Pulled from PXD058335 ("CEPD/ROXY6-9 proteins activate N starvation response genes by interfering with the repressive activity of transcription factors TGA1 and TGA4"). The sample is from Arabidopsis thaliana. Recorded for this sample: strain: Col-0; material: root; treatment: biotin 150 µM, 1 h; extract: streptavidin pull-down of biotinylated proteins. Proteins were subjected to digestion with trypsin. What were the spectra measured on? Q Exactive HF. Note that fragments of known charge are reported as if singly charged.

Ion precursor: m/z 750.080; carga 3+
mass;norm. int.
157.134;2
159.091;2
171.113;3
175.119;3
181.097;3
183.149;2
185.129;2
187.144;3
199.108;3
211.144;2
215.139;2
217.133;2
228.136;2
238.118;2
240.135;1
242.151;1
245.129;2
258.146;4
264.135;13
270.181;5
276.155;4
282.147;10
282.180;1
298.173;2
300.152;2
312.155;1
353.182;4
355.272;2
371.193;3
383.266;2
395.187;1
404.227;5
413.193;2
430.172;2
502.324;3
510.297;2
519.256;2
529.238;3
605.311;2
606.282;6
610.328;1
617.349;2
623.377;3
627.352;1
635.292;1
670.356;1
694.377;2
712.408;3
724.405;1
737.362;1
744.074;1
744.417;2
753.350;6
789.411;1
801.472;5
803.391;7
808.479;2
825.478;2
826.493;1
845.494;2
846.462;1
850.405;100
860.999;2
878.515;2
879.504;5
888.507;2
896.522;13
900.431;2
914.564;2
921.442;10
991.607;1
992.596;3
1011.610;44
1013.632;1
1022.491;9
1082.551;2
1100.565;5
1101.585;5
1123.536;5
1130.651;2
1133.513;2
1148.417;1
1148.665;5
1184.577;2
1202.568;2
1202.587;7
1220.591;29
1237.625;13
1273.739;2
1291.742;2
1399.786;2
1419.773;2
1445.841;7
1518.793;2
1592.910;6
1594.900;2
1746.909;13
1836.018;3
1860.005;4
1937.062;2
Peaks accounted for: 276.155 -> y2; 502.324 -> y4; 617.349 -> y5; 801.472 -> y7; 914.564 -> y8; 1011.610 -> y9; 1148.665 -> y10; 1445.841 -> y13; 1592.910 -> y14; 860.999 -> y15^2; 1836.018 -> y16; 1937.062 -> y17; 312.155 -> b3; 803.391 -> b7; 900.431 -> b8; 1100.565 -> b10; 1237.625 -> b11; 1518.793 -> b14; 1746.909 -> b16; 1860.005 -> b17; 258.146 -> y2-H2O; 1130.651 -> y10-H2O; 395.187 -> b4-H2O; 1082.551 -> b10-H2O; 1220.591 -> b11-NH3; 744.074 -> prec-H2O^3; 282.180 -> internal PLA; 298.173 -> internal PTV; 623.377 -> internal PLAIDL
Interpretation: [Gln->pyro-Glu]-QSITDKFPTVHPLAIDLIEK [confident]
Elemental formula: C104H166N24O31; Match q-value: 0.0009; Precursor neutral mass: 2247.218 Da; Order not fixed by the main ion series: Q1-I3, T9-V10, E19-K20